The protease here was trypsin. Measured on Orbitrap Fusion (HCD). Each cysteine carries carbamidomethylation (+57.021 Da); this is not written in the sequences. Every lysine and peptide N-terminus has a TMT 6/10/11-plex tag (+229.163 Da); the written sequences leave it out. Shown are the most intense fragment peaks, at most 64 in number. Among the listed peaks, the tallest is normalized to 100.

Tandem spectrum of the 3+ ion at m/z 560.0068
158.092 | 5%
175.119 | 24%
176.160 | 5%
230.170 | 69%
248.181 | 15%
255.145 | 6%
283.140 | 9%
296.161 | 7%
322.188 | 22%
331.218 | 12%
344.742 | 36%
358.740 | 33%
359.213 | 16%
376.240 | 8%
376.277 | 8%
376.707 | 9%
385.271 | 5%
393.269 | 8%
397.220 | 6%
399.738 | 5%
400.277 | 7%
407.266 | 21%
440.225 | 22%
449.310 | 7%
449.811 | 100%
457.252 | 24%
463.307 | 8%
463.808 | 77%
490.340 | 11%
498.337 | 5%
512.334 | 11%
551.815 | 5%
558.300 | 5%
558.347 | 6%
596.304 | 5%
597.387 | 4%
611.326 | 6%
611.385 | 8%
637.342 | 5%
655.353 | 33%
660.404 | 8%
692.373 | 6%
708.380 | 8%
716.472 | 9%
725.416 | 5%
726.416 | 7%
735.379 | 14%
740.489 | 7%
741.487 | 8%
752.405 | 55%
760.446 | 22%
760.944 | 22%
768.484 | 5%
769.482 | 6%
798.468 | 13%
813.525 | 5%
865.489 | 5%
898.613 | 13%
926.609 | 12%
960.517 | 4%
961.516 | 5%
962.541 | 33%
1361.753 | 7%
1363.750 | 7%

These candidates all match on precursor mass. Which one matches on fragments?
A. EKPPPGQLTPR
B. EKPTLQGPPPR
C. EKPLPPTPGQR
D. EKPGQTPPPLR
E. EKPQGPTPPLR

Candidate C, EKPLPPTPGQR.

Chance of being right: 99%
Ion assignments: 463.808 b4++ | 230.170 tag ion | 752.405 y7 | 358.740 b2++ | 655.353 y6 | 962.541 y9 | 457.252 y4 | 175.119 y1 | 440.225 y4-NH3 | 407.266 b3++ | 359.213 b1 | 735.379 y7-NH3 | 898.613 a4 | 331.218 a1 | 926.609 b4 | 512.334 b5++ | 376.707 y7++ | 283.140 int PGQ | 716.472 b2 | 660.404 y10++ | 611.385 b7++ | 296.161 int PPT | 158.092 y1-NH3 | 865.489 y8 | 637.342 y6-H2O | 558.300 y5 | 813.525 b3